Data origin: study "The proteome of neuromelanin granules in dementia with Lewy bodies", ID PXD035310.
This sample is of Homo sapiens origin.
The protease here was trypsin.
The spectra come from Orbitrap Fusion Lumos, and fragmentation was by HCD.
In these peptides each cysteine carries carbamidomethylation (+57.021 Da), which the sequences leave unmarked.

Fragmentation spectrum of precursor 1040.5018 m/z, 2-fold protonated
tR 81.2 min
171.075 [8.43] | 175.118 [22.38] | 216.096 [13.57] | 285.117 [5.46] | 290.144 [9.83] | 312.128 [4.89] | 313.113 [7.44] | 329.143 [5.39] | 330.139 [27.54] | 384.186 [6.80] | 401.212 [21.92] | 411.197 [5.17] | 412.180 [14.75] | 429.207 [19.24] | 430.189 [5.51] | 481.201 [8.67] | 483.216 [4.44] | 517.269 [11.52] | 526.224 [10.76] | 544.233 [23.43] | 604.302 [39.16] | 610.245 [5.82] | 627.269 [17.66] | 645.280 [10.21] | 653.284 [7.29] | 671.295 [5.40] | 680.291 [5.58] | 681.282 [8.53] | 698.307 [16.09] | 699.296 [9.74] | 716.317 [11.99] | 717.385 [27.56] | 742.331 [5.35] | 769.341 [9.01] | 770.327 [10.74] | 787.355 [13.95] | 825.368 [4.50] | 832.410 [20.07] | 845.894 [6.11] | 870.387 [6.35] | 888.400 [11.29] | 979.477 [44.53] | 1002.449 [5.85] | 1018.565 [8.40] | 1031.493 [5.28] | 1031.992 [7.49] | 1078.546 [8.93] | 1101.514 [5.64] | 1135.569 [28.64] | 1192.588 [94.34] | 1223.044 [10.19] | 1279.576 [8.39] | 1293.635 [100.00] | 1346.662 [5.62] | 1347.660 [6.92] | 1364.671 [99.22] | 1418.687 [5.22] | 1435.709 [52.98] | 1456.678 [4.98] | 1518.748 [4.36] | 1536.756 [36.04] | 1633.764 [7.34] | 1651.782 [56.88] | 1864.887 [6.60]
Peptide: unknown